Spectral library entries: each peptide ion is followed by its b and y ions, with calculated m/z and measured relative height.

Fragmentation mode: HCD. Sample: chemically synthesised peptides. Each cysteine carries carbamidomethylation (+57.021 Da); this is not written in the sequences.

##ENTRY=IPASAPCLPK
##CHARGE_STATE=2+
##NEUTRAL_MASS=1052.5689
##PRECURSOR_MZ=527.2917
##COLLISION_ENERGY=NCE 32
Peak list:
147.113 / 2 [y1], 211.144 / 10 [b2], 244.166 / 18 [y2], 282.181 / 3 [b3], 307.670 / 1 [y5^2+]
357.250 / 3 [y3], 369.213 / 1 [b4], 440.250 / 2 [b5], 470.750 / 100 [y9^2+], 517.280 / 2 [y4]
614.333 / 28 [y5], 685.370 / 8 [y6], 697.334 / 6 [b7], 772.402 / 46 [y7], 810.418 / 2 [b8]
843.439 / 46 [y8], 940.492 / 18 [y9]

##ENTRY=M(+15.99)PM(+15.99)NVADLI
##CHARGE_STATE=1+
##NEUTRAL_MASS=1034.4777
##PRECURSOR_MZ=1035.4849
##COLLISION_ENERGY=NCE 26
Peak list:
245.095 / 8 [b2], 392.131 / 18 [b3], 506.174 / 26 [b4], 605.242 / 100 [b5], 644.361 / 6 [y6]
676.279 / 44 [b6], 791.306 / 51 [b7], 888.450 / 9 [y8], 904.390 / 72 [b8]

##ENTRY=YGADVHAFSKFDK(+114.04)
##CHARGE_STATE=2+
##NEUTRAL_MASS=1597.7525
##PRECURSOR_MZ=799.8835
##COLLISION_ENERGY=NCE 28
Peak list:
261.156 / 54 [y1], 376.183 / 35 [y2], 407.156 / 40 [b4], 506.225 / 18 [b5], 523.251 / 21 [y3]
547.275 / 34 [y8^2+], 596.809 / 21 [y9^2+], 643.283 / 42 [b6], 651.346 / 16 [y4], 654.323 / 19 [y10^2+]
714.321 / 43 [b7], 718.352 / 22 [y12^2+], 738.378 / 39 [y5], 861.389 / 23 [b8], 885.446 / 53 [y6]
956.484 / 61 [y7], 1093.542 / 100 [y8], 1338.611 / 24 [b12]

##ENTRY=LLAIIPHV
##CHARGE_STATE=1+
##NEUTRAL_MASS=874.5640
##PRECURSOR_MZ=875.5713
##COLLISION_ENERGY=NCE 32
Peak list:
227.175 / 11 [b2], 255.145 / 20 [y2], 298.213 / 15 [b3], 352.198 / 100 [y3], 411.297 / 26 [b4]
465.282 / 4 [y4], 524.381 / 3 [b5], 758.492 / 1 [b7]

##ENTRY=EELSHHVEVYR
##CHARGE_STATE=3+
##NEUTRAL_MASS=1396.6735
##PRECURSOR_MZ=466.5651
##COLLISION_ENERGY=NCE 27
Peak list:
175.119 / 6 [y1], 259.092 / 13 [b2], 333.184 / 6 [y5^2+], 338.182 / 13 [y2], 401.714 / 37 [y6^2+]
437.251 / 26 [y3], 470.243 / 60 [y7^2+], 481.222 / 1 [b8^2+], 513.759 / 100 [y8^2+], 566.293 / 50 [y4]
570.301 / 80 [y9^2+], 596.267 / 1 [b5], 634.823 / 13 [y10^2+], 665.362 / 29 [y5], 733.326 / 2 [b6]
802.421 / 31 [y6]

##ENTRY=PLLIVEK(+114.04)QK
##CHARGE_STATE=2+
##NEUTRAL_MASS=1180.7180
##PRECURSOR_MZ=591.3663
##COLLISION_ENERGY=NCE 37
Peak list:
147.113 / 68 [y1], 211.144 / 100 [b2], 275.171 / 15 [y2], 324.228 / 48 [b3], 517.309 / 29 [y3]
646.352 / 32 [y4], 745.420 / 52 [y5], 858.504 / 54 [y6], 971.588 / 48 [y7], 1084.672 / 10 [y8]

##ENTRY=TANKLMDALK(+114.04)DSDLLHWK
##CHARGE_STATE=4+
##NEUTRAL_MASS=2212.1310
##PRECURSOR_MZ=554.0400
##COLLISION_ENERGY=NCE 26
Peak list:
147.113 / 8 [y1], 173.092 / 27 [b2], 235.629 / 3 [y3^2+], 264.661 / 2 [b5^2+], 330.181 / 2 [b6^2+]
333.192 / 15 [y2], 348.713 / 13 [y5^2+], 387.694 / 9 [b7^2+], 406.227 / 1 [y6^2+], 415.230 / 5 [b4]
419.219 / 3 [y9^3+], 423.213 / 7 [b8^2+], 439.227 / 1 [b11^3+], 449.743 / 7 [y7^2+], 456.914 / 12 [y10^3+]
470.251 / 19 [y3], 480.593 / 22 [y11^3+], 506.580 / 2 [b13^3+], 507.256 / 20 [y8^2+], 518.935 / 5 [y12^3+]
528.314 / 12 [b5], 562.615 / 5 [y13^3+], 583.335 / 15 [y4], 600.310 / 4 [y14^3+], 600.824 / 5 [b10^2+]
627.656 / 4 [b16^3+], 628.325 / 50 [y9^2+], 643.008 / 9 [y15^3+], 658.337 / 5 [b11^2+], 659.354 / 10 [b6]
681.023 / 100 [y16^3+], 684.867 / 27 [y10^2+], 689.682 / 3 [b17^3+], 696.419 / 12 [y5], 704.702 / 41 [y17^3+]
720.386 / 17 [y11^2+], 759.367 / 11 [b13^2+], 774.381 / 17 [b7], 777.899 / 32 [y12^2+], 811.446 / 4 [y6]
815.909 / 5 [b14^2+], 843.419 / 10 [y13^2+], 845.419 / 14 [b8], 898.478 / 7 [y7], 899.961 / 14 [y14^2+]
958.503 / 5 [b9], 1013.505 / 8 [y8]